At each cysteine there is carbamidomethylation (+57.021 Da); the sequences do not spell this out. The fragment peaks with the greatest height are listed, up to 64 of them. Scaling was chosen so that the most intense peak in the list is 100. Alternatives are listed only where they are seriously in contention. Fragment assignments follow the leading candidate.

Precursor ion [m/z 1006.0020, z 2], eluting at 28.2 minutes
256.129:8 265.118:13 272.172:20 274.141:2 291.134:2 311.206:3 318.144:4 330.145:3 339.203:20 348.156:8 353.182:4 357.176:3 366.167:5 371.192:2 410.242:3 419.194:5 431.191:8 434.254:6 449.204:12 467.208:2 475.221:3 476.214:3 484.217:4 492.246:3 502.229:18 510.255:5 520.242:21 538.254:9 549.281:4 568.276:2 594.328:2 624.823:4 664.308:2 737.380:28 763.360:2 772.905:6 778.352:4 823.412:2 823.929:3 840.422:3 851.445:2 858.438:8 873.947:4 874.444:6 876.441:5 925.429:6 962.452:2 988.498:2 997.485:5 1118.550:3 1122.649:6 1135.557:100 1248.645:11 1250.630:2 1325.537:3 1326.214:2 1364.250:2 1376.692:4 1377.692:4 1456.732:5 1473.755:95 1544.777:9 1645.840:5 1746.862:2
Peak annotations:
- 256.129: internal-TTA-H2O
- 265.118: b2
- 274.141: internal-TTA
- 339.203: internal-PQI
- 348.156: b3-H2O
- 366.167: b3
- 371.192: internal-TTAP
- 410.242: internal-APQI
- 434.254: y3
- 449.204: b4-H2O
- 467.208: b4
- 510.255: a5
- 520.242: b5-H2O
- 538.254: b5
- 549.281: y4
- 568.276: y9++
- 624.823: y10++
- 664.308: y5
- 737.380: y12++
- 763.360: b7
- 772.905: y13++
- 778.352: y6
- 823.412: y14++
- 858.438: b8-H2O
- 873.947: y15++
- 874.444: y15++ iso1
- 876.441: b8
- 925.429: y7
- 997.485: parent-NH3++
- 1118.550: y9-NH3
- 1135.557: y9
- 1248.645: y10
- 1376.692: y11
- 1377.692: y11 iso1
- 1456.732: y12-NH3
- 1473.755: y12
- 1544.777: y13
- 1645.840: y14
- 1746.862: y15
Putative IDs: {"TYTTAPQIPIFNDDMKR": "99%"}
Theoretical neutral mass: 2009.9881 Da | Matched intensity: 79% | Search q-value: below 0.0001 | Organism: Myxococcus xanthus | Residues whose order the peaks leave open: T1-Y2, P9-I10, M15-R17

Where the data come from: This sample is of Myxococcus xanthus DK 1622 origin. Conditions of this sample: strain: DK1622 background; material: cells. Proteolytic enzyme: trypsin. Setup: Orbitrap Exploris 480, HCD.